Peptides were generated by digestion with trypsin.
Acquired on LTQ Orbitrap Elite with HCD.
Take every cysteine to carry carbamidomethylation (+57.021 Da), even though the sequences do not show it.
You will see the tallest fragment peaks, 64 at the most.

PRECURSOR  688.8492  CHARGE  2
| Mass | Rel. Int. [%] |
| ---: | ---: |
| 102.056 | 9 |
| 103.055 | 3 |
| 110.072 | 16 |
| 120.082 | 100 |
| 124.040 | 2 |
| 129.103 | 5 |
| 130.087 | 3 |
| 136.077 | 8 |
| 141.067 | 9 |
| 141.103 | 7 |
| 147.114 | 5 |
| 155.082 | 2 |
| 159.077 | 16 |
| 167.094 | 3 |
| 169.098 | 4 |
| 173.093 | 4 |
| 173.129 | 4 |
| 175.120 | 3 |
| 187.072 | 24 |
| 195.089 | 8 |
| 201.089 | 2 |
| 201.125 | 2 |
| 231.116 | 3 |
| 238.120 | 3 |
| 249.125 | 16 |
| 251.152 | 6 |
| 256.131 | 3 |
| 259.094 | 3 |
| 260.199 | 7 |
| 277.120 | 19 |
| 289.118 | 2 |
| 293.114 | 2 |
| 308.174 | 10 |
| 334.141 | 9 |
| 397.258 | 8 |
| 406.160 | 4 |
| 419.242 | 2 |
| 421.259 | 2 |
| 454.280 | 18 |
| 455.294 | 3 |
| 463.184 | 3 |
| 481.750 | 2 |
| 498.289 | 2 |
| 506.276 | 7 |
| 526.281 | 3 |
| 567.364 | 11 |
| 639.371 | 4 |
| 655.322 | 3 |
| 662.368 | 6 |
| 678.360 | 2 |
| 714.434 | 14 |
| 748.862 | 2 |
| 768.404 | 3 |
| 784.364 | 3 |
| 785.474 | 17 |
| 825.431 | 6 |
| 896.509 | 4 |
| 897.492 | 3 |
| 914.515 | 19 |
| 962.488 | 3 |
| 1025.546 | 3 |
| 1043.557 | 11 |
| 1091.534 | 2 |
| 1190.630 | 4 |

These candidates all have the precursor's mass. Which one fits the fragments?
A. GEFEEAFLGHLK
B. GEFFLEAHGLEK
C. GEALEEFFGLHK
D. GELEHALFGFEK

Option A.

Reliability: 99%
Matched peaks: y1 = 147.114, y2 = 260.199, y3 = 397.258, y4 = 454.280, y5 = 567.364, y6 = 714.434, y7 = 785.474, y8 = 914.515, y9 = 1043.557, y10 = 1190.630, b2 = 187.072, b3 = 334.141, b4 = 463.184, y1-H2O = 129.103, y1-NH3 = 130.087, y8-H2O = 896.509, y8-NH3 = 897.492, y9-H2O = 1025.546, a2 = 159.077, int. GH-CO = 167.094, int. EA-CO = 173.093, int. GH = 195.089, int. EA = 201.089, int. EF-CO = 249.125, int. HL = 251.152, int. EE = 259.094, int. EF = 277.120, int. LGH = 308.174, int. EFE = 406.160, int. LGHL = 421.259, imm. E = 102.056, imm. H = 110.072, imm. F = 120.082